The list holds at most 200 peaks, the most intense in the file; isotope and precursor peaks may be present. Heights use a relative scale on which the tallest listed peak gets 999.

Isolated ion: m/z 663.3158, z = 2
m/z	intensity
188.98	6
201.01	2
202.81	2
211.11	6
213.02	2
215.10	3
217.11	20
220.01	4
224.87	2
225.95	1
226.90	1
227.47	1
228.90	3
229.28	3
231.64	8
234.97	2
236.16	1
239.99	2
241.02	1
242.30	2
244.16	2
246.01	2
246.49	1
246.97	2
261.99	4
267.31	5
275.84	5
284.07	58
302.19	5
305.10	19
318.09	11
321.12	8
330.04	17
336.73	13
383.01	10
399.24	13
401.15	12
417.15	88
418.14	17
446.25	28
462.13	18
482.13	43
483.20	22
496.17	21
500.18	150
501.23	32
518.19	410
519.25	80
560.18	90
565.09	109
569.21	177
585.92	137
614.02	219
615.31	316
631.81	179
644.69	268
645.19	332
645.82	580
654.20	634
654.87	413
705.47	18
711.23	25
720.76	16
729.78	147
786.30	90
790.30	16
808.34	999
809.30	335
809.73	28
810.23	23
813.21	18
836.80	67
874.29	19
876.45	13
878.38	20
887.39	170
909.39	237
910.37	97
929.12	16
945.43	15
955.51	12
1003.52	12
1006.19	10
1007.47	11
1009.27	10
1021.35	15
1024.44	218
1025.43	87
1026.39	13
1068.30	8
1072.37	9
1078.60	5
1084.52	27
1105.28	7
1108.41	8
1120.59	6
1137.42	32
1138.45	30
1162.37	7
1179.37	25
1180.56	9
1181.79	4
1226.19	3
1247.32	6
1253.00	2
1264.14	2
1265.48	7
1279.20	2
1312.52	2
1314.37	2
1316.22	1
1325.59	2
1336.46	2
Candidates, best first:
1) STLDTPSATM(+15.99)SAK	98%
PTMs: oxidation on M10
Elemental formula: C53H92N14O23S
Monoisotopic mass: 1324.6180 Da
Share of listed intensity explained: 54%
Cleavages seen: 6 of 12
Source protein: Cyclin CCL1 (CCL1, P37366)
Position in protein: 10-22
Species: Saccharomyces cerevisiae
Neutral mass: 1324.617 Da
Order not fixed by the main ion series: S1-T2, S7-A12
Interpreted peaks:
- b3-H2O, 284.07
- b4, 417.15
- b4 13C, 418.14
- y9-H2O++, 446.25
- b5-H2O, 500.18
- b5, 518.19
- b5 13C, 519.25
- y11-H2O++, 560.18
- y11++, 569.21
- b6, 615.31
- p-H2O++, 654.20
- y7, 711.23
- y8, 808.34
- y8 13C, 809.30
- y9, 909.39
- y9 13C, 910.37
- y10, 1024.44
- y10 13C, 1025.43
- y11, 1137.42
- b12, 1179.37
- b12 13C, 1180.56

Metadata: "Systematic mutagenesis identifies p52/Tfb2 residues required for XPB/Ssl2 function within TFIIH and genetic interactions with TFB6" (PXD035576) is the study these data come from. Organism of origin: Saccharomyces cerevisiae. Sample details: material: Rad3-protein A immunoprecipitate (TFIIH) from whole-cell extract; medium: CSM minus leucine; extract: IgG pull-down, TEV elution, trypsin digest. The sample was digested using trypsin. Instrument of acquisition: Orbitrap Eclipse. MS2 resolution: low (0.5 m/z tolerance).